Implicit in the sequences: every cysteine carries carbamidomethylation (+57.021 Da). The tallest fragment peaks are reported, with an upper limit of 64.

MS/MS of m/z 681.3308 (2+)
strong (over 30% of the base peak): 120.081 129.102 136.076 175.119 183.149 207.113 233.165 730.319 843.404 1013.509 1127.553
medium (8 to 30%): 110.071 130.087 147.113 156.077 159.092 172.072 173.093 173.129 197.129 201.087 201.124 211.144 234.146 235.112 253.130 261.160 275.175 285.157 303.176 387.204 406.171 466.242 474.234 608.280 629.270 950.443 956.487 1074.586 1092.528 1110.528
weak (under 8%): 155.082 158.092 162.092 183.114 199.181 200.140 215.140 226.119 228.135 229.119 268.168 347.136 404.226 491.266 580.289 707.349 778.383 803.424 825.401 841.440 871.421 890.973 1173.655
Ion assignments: y1 (175.119); y2 (303.176); y3 (466.242); y4 (629.270); y5 (730.319); y6 (843.404); y7 (956.487); y8 (1013.509); y9 (1127.553); b4 (406.171); y1-17 (158.092); y9-17 (1110.528); a2 (207.113); internal NG (172.072); internal LT-18 (197.129); internal LT (215.140); internal NGL (285.157); F immonium (120.081); Y immonium (136.076)
Assignment: SFNGLLTM[+31.9898]YQR
Probability correct: 90%
Close rivals: none close
Mods: dioxidation on M8
Precursor error: +1.8 ppm
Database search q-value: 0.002
From protein: Laminin subunit beta-3 (LAMB3, Q13751)
Location: 688-698
Protein's organism: Homo sapiens
Precursor neutral mass: 1360.647 Da

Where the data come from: Organism of origin: Homo sapiens. The study asks how the expression level of the dominant keratin 14 R125P mutation, which causes epidermolysis bullosa simplex, reshapes the adhesome and matrisome. Integrin adhesion complexes were isolated from isogenic human keratinocyte lines expressing defined ratios of wild-type and mutant K14 and quantified by label-free spectral-count proteomics. Conditions of this sample: material: integrin adhesion complexes from keratinocytes; time: 72 h culture; extract: DTBP-crosslinked integrin adhesion complex isolation, in-gel trypsin digestion. Proteolysis was carried out with trypsin. Acquisition instrument: Q Exactive HF.